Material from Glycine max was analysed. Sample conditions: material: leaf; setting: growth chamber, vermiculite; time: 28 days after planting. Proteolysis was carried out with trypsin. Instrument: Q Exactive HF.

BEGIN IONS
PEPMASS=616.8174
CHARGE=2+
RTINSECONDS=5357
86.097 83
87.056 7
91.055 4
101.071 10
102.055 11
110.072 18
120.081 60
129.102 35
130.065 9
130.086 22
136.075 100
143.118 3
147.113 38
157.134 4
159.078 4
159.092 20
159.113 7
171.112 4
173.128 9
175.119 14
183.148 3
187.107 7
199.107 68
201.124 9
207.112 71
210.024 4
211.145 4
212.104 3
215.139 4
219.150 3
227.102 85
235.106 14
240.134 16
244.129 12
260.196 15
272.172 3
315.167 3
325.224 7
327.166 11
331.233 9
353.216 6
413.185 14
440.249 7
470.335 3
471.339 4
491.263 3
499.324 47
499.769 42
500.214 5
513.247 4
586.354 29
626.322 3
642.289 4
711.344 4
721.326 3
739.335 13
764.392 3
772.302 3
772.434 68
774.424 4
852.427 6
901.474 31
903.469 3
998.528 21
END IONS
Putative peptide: AYPEWSPAAIK
Confidence: firm, 99%
Not ruled out: nothing close
PTMs: none
Molecular formula: C59H85N13O16
Error: -2.8 ppm
Matched intensity: 74%
Precursor neutral mass: 1231.620 Da
Order not shown by the fragments: A1-Y2, P7-A8
Explained peaks:
  86.097 L/I immonium
  102.055 E immonium
  129.102 y(1)-H2O
  130.086 y(1)-NH3
  136.075 Y immonium
  147.113 y(1)
  159.092 W immonium
  199.107 internal-PE-CO
  207.112 a(2)
  227.102 internal-PE
  235.106 b(2)
  240.134 internal-PAA
  260.196 y(2)
  327.166 internal-SPAA
  331.233 y(3)
  353.216 internal-PAAI
  499.324 y(5)
  499.769 y(9)(2+)
  500.214 internal-PEWS
  586.354 y(6)
  772.434 y(7)
  901.474 y(8)
  998.528 y(9)